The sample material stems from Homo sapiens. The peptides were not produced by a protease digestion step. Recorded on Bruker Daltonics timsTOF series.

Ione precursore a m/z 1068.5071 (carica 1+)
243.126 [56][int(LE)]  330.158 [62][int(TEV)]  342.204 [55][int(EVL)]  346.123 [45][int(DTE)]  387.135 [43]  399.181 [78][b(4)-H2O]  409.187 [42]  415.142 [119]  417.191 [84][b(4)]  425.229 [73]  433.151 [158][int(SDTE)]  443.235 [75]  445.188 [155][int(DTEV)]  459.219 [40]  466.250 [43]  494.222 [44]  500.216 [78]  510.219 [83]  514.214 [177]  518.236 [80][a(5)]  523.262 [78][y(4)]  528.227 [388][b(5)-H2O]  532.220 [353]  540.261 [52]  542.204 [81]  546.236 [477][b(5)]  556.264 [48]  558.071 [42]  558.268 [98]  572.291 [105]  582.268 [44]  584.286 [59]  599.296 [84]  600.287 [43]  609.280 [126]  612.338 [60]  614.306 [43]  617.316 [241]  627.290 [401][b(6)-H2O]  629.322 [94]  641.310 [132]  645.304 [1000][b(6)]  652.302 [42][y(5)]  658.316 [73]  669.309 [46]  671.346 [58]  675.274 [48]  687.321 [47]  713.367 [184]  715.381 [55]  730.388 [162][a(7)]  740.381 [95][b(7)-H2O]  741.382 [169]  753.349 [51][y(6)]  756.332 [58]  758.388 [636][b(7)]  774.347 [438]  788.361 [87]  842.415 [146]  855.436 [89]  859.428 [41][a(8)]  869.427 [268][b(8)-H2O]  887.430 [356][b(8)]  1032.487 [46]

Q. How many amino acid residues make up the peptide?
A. 9 amino acid residues.

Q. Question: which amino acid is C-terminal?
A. Tyrosine (Y)

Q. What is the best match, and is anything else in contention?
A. LSDTEVLEY
Match confidence: 0.99
Competing matches: none found